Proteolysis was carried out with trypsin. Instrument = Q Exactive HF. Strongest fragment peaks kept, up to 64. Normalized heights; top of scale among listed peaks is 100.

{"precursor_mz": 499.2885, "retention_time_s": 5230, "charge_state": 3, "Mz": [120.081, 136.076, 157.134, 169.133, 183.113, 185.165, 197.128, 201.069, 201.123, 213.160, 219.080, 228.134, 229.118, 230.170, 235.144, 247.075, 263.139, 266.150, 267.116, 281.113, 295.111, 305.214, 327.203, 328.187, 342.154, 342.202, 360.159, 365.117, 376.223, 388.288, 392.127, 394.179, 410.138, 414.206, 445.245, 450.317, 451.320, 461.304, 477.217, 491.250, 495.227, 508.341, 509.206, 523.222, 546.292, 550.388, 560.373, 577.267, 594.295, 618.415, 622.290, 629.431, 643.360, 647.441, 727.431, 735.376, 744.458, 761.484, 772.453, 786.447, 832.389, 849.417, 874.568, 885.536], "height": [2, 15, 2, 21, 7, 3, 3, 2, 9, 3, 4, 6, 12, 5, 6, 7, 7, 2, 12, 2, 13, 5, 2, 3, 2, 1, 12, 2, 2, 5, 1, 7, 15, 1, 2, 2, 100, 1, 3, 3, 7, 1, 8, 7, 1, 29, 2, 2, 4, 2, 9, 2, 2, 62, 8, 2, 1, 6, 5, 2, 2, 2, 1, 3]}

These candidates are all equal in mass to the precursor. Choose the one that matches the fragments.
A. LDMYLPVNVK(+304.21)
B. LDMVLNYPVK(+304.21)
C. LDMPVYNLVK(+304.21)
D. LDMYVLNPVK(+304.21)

Selected: D, LDMYVLNPVK(+304.21). Compare the matched b and y ions: 5 for A, 6 for B, 4 for C and 11 for D.

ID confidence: 0.99
Peak identities: {"451.320": "y1+", "550.388": "y2+", "647.441": "y3+", "761.484": "y4+", "874.568": "y5+", "229.118": "b2+", "360.159": "b3+", "523.222": "b4+", "622.290": "b5+", "735.376": "b6+", "849.417": "b7+", "629.431": "y3-H2O+", "744.458": "y4-NH3+", "832.389": "b7-NH3+", "201.123": "a2+", "495.227": "a4+", "594.295": "a5+", "169.133": "internal-PV-CO", "185.165": "internal-VL-CO", "197.128": "internal-PV", "213.160": "internal-VL", "219.080": "internal-DM-CO", "228.134": "internal-LN", "235.144": "internal-YV-CO", "247.075": "internal-DM", "263.139": "internal-YV", "267.116": "internal-MY-CO", "295.111": "internal-MY", "327.203": "internal-VLN", "376.223": "internal-YVL", "394.179": "internal-MYV", "410.138": "internal-DMY", "509.206": "internal-DMYV", "136.076": "imm Y", "305.214": "whole tag"}